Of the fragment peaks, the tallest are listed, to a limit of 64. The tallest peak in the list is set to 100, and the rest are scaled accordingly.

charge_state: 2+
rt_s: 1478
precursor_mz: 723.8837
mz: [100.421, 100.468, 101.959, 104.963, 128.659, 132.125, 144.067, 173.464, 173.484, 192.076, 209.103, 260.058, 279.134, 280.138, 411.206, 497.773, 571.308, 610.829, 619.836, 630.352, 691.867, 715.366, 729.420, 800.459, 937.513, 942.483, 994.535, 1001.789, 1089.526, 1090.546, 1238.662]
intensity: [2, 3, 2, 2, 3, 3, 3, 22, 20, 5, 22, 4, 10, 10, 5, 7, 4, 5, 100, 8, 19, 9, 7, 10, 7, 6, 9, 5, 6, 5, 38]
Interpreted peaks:
630.352,y6
729.420,y7
800.459,y8
937.513,y9
994.535,y10
497.773,y10++
571.308,y11++
1238.662,y12
619.836,y12++
209.103,b2
610.829,y12-H2O++
715.366,precursor-NH3++
Ranked matches:
- AHPFGHAVVAGVER | secure, 99%
Mods: none
Calculated monoisotopic mass: 1445.7528 Da
Cleavages seen: 7 of 13
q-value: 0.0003
Measured neutral mass: 1445.753 Da
Residues the ladder does not order: A1-H2, V9-R14

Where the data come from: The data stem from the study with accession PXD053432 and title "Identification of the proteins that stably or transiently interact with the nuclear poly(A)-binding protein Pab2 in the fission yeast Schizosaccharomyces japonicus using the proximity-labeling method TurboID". This sample is of Schizosaccharomyces japonicus origin. The study asks which proteins stably or transiently associate with the nuclear poly(A)-binding protein Pab2 in fission yeast Schizosaccharomyces japonicus, as part of work on Pab2's role in centromeric heterochromatin. Biotinylated proteins from a strain expressing Pab2-TurboID were compared with those from the untagged parental strain. The sample: material: vegetative cells; genotype: Pab2-TurboID fusion; treatment: bait: Pab2-TurboID proximity labeling; extract: streptavidin enrichment of biotinylated proteins. The protein sample was treated with trypsin for digestion. Tandem mass spectra were obtained on Orbitrap Fusion by means of HCD fragmentation.